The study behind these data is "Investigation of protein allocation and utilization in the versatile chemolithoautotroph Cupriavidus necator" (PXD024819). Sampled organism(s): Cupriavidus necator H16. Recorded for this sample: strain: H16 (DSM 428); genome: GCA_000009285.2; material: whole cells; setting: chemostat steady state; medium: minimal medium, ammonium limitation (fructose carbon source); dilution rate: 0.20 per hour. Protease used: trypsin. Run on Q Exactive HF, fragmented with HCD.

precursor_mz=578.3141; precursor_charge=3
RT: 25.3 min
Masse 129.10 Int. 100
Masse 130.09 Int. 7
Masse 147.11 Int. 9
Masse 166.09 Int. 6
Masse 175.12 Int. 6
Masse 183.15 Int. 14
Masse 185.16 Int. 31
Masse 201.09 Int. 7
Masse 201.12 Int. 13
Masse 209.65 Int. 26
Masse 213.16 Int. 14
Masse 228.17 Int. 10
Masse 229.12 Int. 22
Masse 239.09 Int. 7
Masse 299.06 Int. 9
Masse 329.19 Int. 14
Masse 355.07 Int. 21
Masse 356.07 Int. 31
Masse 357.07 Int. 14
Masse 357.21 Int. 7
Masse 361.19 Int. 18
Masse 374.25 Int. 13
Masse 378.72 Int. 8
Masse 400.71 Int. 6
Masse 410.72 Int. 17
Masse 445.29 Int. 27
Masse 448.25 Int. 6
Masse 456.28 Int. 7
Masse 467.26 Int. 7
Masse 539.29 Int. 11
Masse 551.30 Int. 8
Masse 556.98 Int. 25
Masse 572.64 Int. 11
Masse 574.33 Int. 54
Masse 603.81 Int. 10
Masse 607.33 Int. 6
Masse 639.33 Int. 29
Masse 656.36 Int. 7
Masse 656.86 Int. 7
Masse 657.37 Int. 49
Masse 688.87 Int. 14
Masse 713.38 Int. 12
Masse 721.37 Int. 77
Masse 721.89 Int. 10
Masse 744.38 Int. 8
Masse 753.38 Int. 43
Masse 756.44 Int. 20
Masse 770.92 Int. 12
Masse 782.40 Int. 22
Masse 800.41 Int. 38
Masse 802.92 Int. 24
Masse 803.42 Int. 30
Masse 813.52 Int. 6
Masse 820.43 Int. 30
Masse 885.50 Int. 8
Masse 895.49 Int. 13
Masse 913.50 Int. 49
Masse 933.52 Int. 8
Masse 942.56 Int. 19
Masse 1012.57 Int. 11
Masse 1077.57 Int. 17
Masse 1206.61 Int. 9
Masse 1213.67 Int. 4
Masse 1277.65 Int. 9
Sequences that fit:
#1 KVEVAEGSLVM[Oxidation]EAARK (99%)
Molecular formula: C73H129N21O25S
Mass error: +0.9 ppm
Explained intensity: 85%
Neutral mass: 1731.920 Da
Residues the ladder does not order: A14-R15
Peak assignments:
y1: 147.11
y3: 374.25
y4: 445.29
y5: 574.33
y6: 721.37
y6(2+): 361.19
y7: 820.43
y7(2+): 410.72
y8: 933.52
y8(2+): 467.26
y10: 1077.57
y10(2+): 539.29
y11: 1206.61
y11(2+): 603.81
y12: 1277.65
y12(2+): 639.33
y13(2+): 688.87
y14(2+): 753.38
y15(2+): 802.92
b2: 228.17
b3: 357.21
b4: 456.28
b6: 656.36
b7: 713.38
b8: 800.41
b8(2+): 400.71
b9: 913.50
b10: 1012.57
y1-18: 129.10
y1-17: 130.09
y6-64: 657.37
y6-64(2+): 329.19
y7-64: 756.44
y7-64(2+): 378.72
y12-64(2+): 607.33
y13-64(2+): 656.86
y14-18(2+): 744.38
y15-64(2+): 770.92
b8-18: 782.40
b9-18: 895.49
b9-18(2+): 448.25
a9: 885.50
precursor-64(3+): 556.98
precursor-17(3+): 572.64
internal LV-28: 185.16
internal AE: 201.09
internal SL: 201.12
internal LV: 213.16
internal VE: 229.12
y15(2+) iso1: 803.42